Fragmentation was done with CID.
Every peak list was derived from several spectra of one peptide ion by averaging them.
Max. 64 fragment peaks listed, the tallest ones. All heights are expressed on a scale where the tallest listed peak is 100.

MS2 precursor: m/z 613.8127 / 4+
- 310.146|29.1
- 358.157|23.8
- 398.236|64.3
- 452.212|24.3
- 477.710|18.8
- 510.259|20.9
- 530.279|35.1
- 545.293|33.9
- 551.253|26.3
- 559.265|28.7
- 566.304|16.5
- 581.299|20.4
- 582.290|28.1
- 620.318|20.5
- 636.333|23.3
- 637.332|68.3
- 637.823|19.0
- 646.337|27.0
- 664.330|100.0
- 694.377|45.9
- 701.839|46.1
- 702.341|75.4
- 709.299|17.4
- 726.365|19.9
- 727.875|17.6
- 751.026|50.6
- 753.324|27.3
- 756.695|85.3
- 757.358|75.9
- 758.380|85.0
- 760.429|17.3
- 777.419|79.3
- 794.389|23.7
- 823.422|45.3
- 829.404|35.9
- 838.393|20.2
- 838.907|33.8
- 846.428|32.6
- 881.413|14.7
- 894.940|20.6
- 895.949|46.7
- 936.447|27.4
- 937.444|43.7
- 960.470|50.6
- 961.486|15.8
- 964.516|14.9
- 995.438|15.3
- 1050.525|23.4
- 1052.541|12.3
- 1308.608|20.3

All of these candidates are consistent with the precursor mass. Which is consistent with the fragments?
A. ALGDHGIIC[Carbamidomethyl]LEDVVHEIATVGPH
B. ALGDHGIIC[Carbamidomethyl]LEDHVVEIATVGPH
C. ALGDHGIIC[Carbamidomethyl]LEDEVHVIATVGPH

A, i.e. ALGDHGIIC[Carbamidomethyl]LEDVVHEIATVGPH. Looking at matched b and y ions, we get 21 for A, 19 for B and 18 for C.

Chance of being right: 99%
Explained peaks:
- 310.146: y(3)
- 358.157: internal LED
- 510.259: y(5)
- 530.279: y(10)++
- 551.253: b(6)
- 559.265: y(15)+++
- 581.299: y(6)
- 636.333: a(7)
- 637.332: y(12)++
- 637.823: y(12)++ M+1
- 664.330: b(7)
- 694.377: y(7)
- 701.839: y(13)++
- 702.341: y(13)++ M+1
- 756.695: y(21)+++
- 758.380: y(14)++
- 777.419: b(8)
- 794.389: y(22)+++
- 823.422: y(8)
- 829.404: y(15)-H2O++
- 838.393: y(15)++
- 838.907: y(15)++ M+1
- 894.940: y(16)++
- 936.447: b(17)++
- 937.444: b(9)
- 960.470: y(9)
- 961.486: y(9) M+1
- 1050.525: b(10)